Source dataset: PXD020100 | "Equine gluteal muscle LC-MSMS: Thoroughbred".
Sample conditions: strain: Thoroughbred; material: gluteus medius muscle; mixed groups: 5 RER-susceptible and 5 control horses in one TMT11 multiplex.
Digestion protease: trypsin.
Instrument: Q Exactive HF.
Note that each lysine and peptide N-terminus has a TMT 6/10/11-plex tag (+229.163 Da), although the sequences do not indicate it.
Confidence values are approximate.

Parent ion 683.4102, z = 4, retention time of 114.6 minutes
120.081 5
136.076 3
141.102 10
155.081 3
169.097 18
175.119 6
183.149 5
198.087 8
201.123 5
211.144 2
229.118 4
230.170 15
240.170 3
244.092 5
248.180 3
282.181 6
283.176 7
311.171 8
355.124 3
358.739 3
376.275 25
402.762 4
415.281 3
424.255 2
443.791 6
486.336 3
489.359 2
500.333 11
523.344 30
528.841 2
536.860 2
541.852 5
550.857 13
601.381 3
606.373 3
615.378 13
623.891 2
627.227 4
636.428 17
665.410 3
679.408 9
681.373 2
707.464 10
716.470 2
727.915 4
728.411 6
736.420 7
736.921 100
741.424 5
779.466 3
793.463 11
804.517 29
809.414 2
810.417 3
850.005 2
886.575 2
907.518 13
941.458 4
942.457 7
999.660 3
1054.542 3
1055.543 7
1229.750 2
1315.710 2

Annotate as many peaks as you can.
| m/z | ion |
|---|---|
| 120.08 | imm(F) |
| 141.10 | int PA-28 |
| 169.10 | int PA |
| 183.15 | int LP-28 |
| 201.12 | int DI-28 |
| 211.14 | int LP |
| 229.12 | int DI |
| 230.17 | tag ion |
| 244.09 | int QD |
| 282.18 | int LPA |
| 358.74 | b2^2+ |
| 376.28 | y1 |
| 402.76 | y5^2+ |
| 415.28 | b3^2+ |
| 443.79 | b4^2+ |
| 500.33 | b5^2+ |
| 523.34 | y2 |
| 541.85 | b6-18^2+ |
| 550.86 | b6^2+ |
| 606.37 | b7-18^2+ |
| 615.38 | b7^2+ |
| 636.43 | y3 |
| 679.41 | b8^2+ |
| 707.46 | y4 |
| 716.47 | b2 |
| 727.92 | b9-18^2+ |
| 728.41 | b9-17^2+ |
| 736.92 | b9^2+ |
| 793.46 | b10^2+ |
| 804.52 | y5 |
| 850.01 | b11^2+ |
| 886.58 | b4 |
| 907.52 | b12^2+ |
| 999.66 | b5 |
| 1229.75 | b7 |

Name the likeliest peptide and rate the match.
KELGLTEQDIIDLPALFK (0.99)

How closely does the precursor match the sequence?
The deviation from the calculated m/z of 683.4120 is -2.6 ppm.

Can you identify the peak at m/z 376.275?
Identity of m/z 376.275: y1 - the last residue (K), charge 1+.

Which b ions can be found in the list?
b2, b3, b4, b5, b6, b7, b8, b9, b10, b11 and b12.